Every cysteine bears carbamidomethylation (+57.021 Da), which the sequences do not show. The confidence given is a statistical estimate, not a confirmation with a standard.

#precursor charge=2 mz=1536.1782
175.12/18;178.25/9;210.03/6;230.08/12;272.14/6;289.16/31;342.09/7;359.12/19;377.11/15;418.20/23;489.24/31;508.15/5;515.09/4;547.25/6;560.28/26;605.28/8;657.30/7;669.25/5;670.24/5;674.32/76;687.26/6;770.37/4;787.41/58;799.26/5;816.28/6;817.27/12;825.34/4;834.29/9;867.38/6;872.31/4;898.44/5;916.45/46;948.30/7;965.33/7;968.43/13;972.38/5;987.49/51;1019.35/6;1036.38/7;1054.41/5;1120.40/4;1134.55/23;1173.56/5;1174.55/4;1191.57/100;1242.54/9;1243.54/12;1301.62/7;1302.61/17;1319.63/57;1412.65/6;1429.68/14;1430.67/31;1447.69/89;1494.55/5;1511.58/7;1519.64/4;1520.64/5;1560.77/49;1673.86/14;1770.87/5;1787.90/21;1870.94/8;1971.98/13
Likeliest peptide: DNEVNDM[Oxidation]MATM[Oxidation]NLIQQGFAEINAAENR - almost certain, 99%
Modifications: oxidation on M7 and oxidation on M11 | Molecular formula: C124H199N37O48S3 | Precursor mass error: -0.4 ppm | Matched intensity: 91% | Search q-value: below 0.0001 | Protein's organism: Prevotella intermedia
Ion assignments:
y11 1191.57
y13 1447.69
y6 674.32
y7 787.41
y12 1319.63
y9 987.49
y14 1560.77
y8 916.45
y2 289.16
y13-17 1430.67
y4 489.24
y5 560.28
y3 418.20
y10 1134.55
y16 1787.90
b3 359.12
y1 175.12
y12-17 1302.61
internal-NDM[Oxidation] 377.11
y13-18 1429.68
y15 1673.86
y18-64 1971.98
b7-17 817.27
b2 230.08
b7 834.29
y17-64 1870.94
b8-17 948.30
y6-17 657.30
b3-17 342.09
b13 1511.58
y12-18 1301.62
b9 1036.38
b8 965.33
y25-18^2 1412.65
b7-18 816.28
b6 687.26
b9-17 1019.35
y2-17 272.14
b9-64 972.38
internal-NDM[Oxidation]M 508.15
b6-17 670.24
y11-18 1173.56
y16-17 1770.87
b13-17 1494.55
y8-18 898.44
b6-18 669.25
b10-17 1120.40
y7-17 770.37
y11-17 1174.55

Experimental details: Material from Prevotella intermedia ATCC 25611 = DSM 20706 was analysed. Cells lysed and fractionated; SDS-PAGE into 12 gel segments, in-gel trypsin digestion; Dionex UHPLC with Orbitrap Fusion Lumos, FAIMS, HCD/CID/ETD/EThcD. Sample details: strain: ATCC 25611. The enzyme used for digestion was trypsin. Which instrument? Orbitrap Fusion Lumos.